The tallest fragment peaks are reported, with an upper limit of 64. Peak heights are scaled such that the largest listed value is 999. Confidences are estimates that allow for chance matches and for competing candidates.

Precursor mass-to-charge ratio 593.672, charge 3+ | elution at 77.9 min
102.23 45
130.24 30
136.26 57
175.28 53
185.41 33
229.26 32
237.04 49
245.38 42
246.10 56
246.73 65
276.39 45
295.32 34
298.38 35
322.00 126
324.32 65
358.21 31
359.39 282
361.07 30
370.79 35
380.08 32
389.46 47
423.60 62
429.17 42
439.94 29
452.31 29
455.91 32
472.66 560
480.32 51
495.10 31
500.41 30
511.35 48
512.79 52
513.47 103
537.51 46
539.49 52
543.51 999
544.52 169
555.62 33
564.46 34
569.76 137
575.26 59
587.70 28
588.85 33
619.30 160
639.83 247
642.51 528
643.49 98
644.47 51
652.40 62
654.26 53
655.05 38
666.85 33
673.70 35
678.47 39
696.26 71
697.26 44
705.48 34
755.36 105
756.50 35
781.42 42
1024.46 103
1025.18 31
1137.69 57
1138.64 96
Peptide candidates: {"LPIVNDQDELVAIIAR": "85%", "LPIVNENDELVAIIAR": "10%"}
PTMs: none
Formula: C79H135N21O25
Monoisotopic mass: 1777.9938 Da
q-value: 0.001
Protein match: Inosine-5'-monophosphate dehydrogenase 1 (Impdh1, P50096)
Position in protein: 209-224
Taxon: Mus musculus
Residues whose order the peaks leave open: L1-I3, V4-N5, D8-E9
Matched peaks (first sequence): 543.51 y5 | 472.66 y4 | 642.51 y6 | 359.39 y3 | 544.52 y5 isotope | 619.30 b11^2+ | 569.76 b10^2+ | 322.00 y6^2+ | 755.36 y7 | 1024.46 b9 | 643.49 y6 isotope | 324.32 b3 | 652.40 b6 | 1137.69 b10 | 246.10 y2 | 175.28 y1 | 537.51 b5 | 756.50 y7 isotope | 564.46 y10^2+ | 229.26 y2-17 | 500.41 y9^2+

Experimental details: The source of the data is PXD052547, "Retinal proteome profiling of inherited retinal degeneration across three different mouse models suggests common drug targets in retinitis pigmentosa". The sample derives from Mus musculus. Sample conditions: material: retina; genotype: RhoP23H/WT heterozygous; health: retinitis pigmentosa model (autosomal dominant). The sample was digested using trypsin. The peptide ions were fragmented by HCD; the mass spectrometer was Orbitrap Fusion Lumos. Fragment m/z values are accurate only to about 0.5.